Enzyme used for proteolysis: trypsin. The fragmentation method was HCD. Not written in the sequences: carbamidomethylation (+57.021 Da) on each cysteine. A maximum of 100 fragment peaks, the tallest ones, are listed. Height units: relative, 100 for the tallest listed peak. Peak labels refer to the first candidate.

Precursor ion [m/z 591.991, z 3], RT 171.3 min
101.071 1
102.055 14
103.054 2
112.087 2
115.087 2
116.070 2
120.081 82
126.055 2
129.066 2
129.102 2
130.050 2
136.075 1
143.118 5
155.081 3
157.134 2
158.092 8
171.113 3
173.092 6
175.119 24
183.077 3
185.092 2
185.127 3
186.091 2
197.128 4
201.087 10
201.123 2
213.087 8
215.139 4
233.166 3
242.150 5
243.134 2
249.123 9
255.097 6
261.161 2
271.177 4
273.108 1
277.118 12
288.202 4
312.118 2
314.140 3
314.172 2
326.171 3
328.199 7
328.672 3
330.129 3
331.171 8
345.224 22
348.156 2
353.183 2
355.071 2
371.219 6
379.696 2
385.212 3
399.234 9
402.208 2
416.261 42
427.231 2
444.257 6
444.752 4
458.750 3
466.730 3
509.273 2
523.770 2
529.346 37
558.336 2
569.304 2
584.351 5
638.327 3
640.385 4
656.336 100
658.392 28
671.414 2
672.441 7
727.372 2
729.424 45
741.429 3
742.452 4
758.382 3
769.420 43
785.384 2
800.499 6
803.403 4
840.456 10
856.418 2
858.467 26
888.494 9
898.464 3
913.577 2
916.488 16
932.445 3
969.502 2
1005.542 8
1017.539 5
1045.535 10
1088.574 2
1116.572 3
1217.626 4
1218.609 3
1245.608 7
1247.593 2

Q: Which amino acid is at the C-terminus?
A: R, arginine.

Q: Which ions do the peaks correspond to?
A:
ion	m/z
y1+	175.119
y2+	288.202
y3+	345.224
y4+	416.261
y5+	529.346
y6+	658.392
y7+	729.424
y8+	858.467
y9+	1005.542
b3+	331.171
b4+	444.257
b6+	656.336
b6++	328.672
b7+	769.420
b7++	385.212
b8+	916.488
b8++	458.750
b9+	1045.535
b10+	1116.572
b11+	1245.608
y1-NH3+	158.092
y2-NH3+	271.177
y3-NH3+	328.199
y4-NH3+	399.234
y8-H2O+	840.456
b4-NH3+	427.231
b6-H2O+	638.327
a7+	741.429
a8+	888.494
a9+	1017.539
a10+	1088.574
internal AG-CO	101.071
internal AG	129.066
internal GL-CO	143.118
internal IA-CO	157.134
internal GL	171.113
internal EA-CO	173.092
internal EA-H2O	183.077
internal PD-CO	185.092
internal IA	185.127
internal EA	201.087
internal PD	213.087
internal Q(deam)I-CO	215.139
internal IF-CO	233.166
internal IAG	242.150
internal Q(deam)I	243.134
internal FE-CO	249.123
internal IF	261.161
internal FE	277.118
internal EAQ(deam)-H2O	312.118
internal AQ(deam)I	314.172
internal LPD	326.171
internal EAQ(deam)	330.129
internal FEA	348.156
imm. E	102.055
imm. R-NH3	112.087
imm. F	120.081

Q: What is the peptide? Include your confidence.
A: SSRLPDIFEAQ(deam)IAGLR 0.99

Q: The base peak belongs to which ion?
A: The ion b6+ gives the peak at m/z 656.336; it corresponds to the first 6 residues (SSRLPD), charge 1+.

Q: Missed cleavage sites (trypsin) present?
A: Yes, 1; the enzyme did not cut after R3.